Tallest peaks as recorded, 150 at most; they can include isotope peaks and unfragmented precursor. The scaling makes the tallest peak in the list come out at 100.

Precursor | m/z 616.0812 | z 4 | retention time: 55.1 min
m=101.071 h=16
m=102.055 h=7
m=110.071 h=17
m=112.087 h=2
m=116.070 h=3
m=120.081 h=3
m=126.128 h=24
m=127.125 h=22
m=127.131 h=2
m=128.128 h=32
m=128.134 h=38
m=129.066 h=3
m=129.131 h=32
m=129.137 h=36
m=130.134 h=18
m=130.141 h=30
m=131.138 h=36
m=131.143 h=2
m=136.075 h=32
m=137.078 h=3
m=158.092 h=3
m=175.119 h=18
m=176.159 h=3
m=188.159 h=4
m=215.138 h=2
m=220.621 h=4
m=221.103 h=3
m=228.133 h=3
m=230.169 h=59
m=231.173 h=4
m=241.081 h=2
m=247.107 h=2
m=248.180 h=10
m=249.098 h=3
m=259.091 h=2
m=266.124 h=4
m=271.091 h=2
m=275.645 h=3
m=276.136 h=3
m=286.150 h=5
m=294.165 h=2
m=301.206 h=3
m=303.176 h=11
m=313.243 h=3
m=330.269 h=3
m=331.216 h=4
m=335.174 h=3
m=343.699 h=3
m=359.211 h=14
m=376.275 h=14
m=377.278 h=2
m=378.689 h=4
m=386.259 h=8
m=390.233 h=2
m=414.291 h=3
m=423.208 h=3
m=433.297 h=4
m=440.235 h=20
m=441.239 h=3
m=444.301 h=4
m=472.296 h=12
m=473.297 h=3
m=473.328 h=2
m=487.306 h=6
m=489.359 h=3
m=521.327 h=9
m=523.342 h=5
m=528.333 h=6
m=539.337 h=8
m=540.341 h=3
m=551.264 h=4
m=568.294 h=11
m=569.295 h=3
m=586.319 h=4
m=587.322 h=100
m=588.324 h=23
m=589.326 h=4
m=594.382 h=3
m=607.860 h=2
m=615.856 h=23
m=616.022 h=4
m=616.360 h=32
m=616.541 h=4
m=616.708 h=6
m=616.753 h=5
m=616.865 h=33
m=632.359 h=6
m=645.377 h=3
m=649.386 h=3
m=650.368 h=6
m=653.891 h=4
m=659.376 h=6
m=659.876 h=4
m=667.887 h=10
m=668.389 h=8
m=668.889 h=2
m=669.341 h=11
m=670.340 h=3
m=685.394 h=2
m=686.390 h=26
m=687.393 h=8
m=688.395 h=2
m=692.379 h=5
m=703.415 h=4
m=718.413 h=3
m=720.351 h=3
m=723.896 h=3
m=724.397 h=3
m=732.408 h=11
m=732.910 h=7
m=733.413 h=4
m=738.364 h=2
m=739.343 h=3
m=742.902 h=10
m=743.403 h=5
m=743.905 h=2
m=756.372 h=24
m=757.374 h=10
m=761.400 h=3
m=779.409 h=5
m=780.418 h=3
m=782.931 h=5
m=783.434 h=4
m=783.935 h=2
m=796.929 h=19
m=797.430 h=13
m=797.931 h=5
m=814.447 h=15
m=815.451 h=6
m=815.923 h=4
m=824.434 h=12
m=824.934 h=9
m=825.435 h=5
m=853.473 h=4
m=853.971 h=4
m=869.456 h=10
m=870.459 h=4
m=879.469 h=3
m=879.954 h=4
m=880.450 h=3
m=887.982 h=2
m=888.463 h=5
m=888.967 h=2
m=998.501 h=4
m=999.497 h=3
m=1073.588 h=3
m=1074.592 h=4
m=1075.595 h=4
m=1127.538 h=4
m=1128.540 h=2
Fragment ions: 175.12 y1+ +R, 303.18 y2+ +Q, 440.24 y3+ +H, 220.62 y3++, 568.29 y4+ +Q, 669.34 y5+ +T, 335.17 y5++, 756.37 y6+ +S, 378.69 y6++, 869.46 y7+ +L, 998.50 y8+ +E, 1127.54 y9+ +E, 742.90 y10++ +K[+229.1629], 824.43 y11++ +Y, 888.46 y12++ +Q, 359.21 b1+ +[+229.1629]-E, 472.30 b2+ +I, 587.32 b3+ +D, 686.39 b4+ +V, 814.45 b5+ +Q, 667.89 b7++ +YK[+229.1629], 732.41 b8++ +E, 796.93 b9++ +E, 853.47 b10++ +L, 158.09 y1-NH3+, 286.15 y2-NH3+, 423.21 y3-NH3+, 551.26 y4-NH3+, 276.14 y4-NH3++, 738.36 y6-H2O+, 739.34 y6-NH3+, 815.92 y11-NH3++, 879.95 y12-NH3++, 659.38 b7-NH3++, 723.90 b8-NH3++, 887.98 b11-H2O++, 331.22 a1+, 444.30 a2+, 228.13 int(VQ), 241.08 int(EE-H2O), 259.09 int(EE), 266.12 int(QH), 487.31 int(K[+229.1629]E), 521.33 int(YK[+229.1629]), 632.36 int(YK[+229.1629]E-H2O), 649.39 int(QYK[+229.1629]), 650.37 int(YK[+229.1629]E), 779.41 int(YK[+229.1629]EE), 101.07 immonium Q, 102.06 immonium E, 110.07 immonium H, 112.09 immonium R-NH3, 136.08 immonium Y, 230.17 intact tag, 126.13 reporter ion, 127.13 reporter ion, 127.13 reporter ion, 128.13 reporter ion, 128.13 reporter ion, 129.13 reporter ion, 129.14 reporter ion, 130.13 reporter ion, 130.14 reporter ion, 131.14 reporter ion, 131.14 reporter ion, 137.08 immonium Y iso1, 231.17 intact tag iso1, 441.24 y3+ iso1, 473.30 b2+ iso1, 569.30 y4+ iso1, 588.32 b3+ iso1, 589.33 b3+ iso2, 659.88 b7-NH3++ iso1, 668.39 b7++ iso1, 668.89 b7++ iso2, 670.34 y5+ iso1, 687.39 b4+ iso1, 688.40 b4+ iso2, 724.40 b8-NH3++ iso1, 732.91 b8++ iso1, 733.41 b8++ iso2, 743.40 y10++ iso1, 743.91 y10++ iso2, 757.37 y6+ iso1, 780.42 int(YK[+229.1629]EE) iso1, 797.43 b9++ iso1, 797.93 b9++ iso2, 815.45 b5+ iso1, 824.93 y11++ iso1, 825.44 y11++ iso2, 853.97 b10++ iso1, 870.46 y7+ iso1, 880.45 y12-NH3++ iso1, 888.97 y12++ iso1, 999.50 y8+ iso1, 1128.54 y9+ iso1
Putative IDs:
#1 [+229.1629]-EIDVQYK[+229.1629]EELSTQHQR (0.99)
Mods: a TMT 6/10/11-plex tag on the N-terminus and a TMT 6/10/11-plex tag on K7; Chemical formula: C101[13C]8H175N27[15N]2O35; Precursor mass error: -2.3 ppm; Explained intensity: 78%; Cleavages seen: 15 of 15; Measured neutral mass: 2460.296 Da

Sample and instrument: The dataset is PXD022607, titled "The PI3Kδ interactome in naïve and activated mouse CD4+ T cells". Species of origin: Mus musculus. Sample conditions: material: CD4+ T cell blasts; extract: streptavidin affinity purification; mixed: p110δ-AviTag vs control pull-down, unstimulated vs TCR-stimulated. Proteins were digested with trypsin. Instrument: Q Exactive Plus (fragmentation by HCD).